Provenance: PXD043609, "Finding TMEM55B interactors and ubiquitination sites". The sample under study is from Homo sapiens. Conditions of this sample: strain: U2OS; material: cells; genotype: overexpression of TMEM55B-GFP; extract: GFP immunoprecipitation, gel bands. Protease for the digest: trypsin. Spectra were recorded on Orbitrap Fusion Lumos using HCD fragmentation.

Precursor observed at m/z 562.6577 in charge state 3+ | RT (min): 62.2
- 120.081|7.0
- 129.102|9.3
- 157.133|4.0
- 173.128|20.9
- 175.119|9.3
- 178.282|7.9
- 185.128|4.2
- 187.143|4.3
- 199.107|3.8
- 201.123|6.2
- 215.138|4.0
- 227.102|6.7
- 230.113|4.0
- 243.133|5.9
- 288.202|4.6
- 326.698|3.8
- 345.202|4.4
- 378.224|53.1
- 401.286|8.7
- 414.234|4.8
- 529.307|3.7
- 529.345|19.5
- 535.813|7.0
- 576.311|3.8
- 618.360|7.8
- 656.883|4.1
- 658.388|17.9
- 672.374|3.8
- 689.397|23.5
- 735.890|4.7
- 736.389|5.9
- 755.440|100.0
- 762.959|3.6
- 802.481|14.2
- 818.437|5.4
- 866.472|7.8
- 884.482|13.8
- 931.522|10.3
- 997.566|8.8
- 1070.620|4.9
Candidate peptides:
1) FKTQIALEPEQILR (prob. 99%)
Mods: none
Calculated monoisotopic mass: 1684.9512 Da
Precursor mass error: +0.0 ppm
Matched intensity: 79%
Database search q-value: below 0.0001
Taxon: Homo sapiens
Neutral mass: 1684.951 Da
Fragment annotation:
- 120.081|7.0 [imm. F]
- 129.102|9.3 [?]
- 157.133|4.0 [internal-IA-CO]
- 173.128|20.9 [?]
- 175.119|9.3 [y1+]
- 178.282|7.9 [?]
- 185.128|4.2 [internal-IA]
- 187.143|4.3 [?]
- 199.107|3.8 [internal-EP-CO]
- 201.123|6.2 [?]
- 215.138|4.0 [internal-LE-CO]
- 227.102|6.7 [internal-EP]
- 230.113|4.0 [internal-TQ]
- 243.133|5.9 [internal-LE]
- 288.202|4.6 [y2+]
- 326.698|3.8 [?]
- 345.202|4.4 [b6++]
- 378.224|53.1 [y6++]
- 401.286|8.7 [y3+]
- 414.234|4.8 [internal-TQIA]
- 529.307|3.7 [?]
- 529.345|19.5 [y4+]
- 535.813|7.0 [?]
- 576.311|3.8 [?]
- 618.360|7.8 [b5+]
- 656.883|4.1 [?]
- 658.388|17.9 [y5+]
- 672.374|3.8 [b6-NH3+]
- 689.397|23.5 [b6+]
- 735.890|4.7 [?]
- 736.389|5.9 [?]
- 755.440|100.0 [y6+]
- 762.959|3.6 [?]
- 802.481|14.2 [b7+]
- 818.437|5.4 [?]
- 866.472|7.8 [y7-H2O+]
- 884.482|13.8 [y7+]
- 931.522|10.3 [b8+]
- 997.566|8.8 [y8+]
- 1070.620|4.9 [?]